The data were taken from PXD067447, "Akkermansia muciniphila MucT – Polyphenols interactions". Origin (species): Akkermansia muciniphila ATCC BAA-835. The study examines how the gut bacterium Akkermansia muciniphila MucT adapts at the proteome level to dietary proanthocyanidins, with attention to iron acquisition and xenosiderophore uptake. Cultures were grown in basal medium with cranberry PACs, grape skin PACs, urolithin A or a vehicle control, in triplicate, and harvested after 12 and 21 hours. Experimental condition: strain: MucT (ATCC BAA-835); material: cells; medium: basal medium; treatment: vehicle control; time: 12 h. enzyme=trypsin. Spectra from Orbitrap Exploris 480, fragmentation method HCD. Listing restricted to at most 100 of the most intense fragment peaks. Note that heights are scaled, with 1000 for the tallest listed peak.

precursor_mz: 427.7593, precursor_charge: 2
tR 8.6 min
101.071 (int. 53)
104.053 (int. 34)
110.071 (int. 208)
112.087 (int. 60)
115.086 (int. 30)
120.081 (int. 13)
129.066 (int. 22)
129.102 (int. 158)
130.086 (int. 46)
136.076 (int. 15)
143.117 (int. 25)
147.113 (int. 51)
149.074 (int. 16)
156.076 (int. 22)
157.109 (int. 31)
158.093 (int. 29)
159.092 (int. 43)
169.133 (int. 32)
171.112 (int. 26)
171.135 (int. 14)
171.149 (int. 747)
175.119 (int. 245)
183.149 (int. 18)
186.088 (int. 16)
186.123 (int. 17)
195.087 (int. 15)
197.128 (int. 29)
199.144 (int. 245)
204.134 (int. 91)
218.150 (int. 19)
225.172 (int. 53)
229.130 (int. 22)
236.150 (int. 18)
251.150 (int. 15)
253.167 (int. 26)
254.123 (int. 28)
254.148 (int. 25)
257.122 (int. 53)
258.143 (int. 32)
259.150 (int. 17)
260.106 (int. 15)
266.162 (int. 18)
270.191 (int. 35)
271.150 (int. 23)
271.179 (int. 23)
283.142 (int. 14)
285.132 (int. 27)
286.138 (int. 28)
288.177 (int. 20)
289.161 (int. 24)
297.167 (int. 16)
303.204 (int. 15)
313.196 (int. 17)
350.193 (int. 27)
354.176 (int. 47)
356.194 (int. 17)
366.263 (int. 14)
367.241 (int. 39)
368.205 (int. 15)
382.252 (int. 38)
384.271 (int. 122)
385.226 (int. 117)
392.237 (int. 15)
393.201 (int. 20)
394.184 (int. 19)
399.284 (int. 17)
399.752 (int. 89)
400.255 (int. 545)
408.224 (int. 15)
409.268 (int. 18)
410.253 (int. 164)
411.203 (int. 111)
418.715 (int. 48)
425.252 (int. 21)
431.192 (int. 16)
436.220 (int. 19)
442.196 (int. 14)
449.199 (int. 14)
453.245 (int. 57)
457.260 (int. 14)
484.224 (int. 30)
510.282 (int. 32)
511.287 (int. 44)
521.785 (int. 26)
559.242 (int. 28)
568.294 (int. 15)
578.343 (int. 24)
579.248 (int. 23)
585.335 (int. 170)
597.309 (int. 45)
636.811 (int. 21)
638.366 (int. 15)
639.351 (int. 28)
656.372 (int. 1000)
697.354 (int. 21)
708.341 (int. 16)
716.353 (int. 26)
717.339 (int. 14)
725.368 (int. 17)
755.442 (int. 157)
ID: VVAGQPVGK
Certainty: 99%
Modified residues: none
Elemental formula: C38H67N11O11
Theoretical neutral mass: 853.5022 Da
Precursor mass error: +2.2 ppm
Share of listed intensity explained: 58%
Backbone bonds with an ion: 7 of 8
Taxon: Akkermansia muciniphila
Precursor neutral mass: 853.504 Da
Labelled peaks: 101.071 -> Q immonium, 129.066 -> int(AG), 129.102 -> y1-H2O, 130.086 -> y1-NH3, 143.117 -> int(VA-CO), 147.113 -> y1, 158.093 -> int(GQ-CO), 169.133 -> int(PV-CO), 171.112 -> int(VA), 171.149 -> a2, 186.088 -> int(GQ), 186.123 -> y2-H2O, 197.128 -> int(PV), 199.144 -> b2, 204.134 -> y2, 254.148 -> int(PVG), 283.142 -> int(GQP), 303.204 -> y3, 354.176 -> int(AGQP), 356.194 -> int(VAGQ), 400.255 -> y4, 511.287 -> y5-NH3, 585.335 -> y6, 639.351 -> y7-NH3, 656.372 -> y7, 755.442 -> y8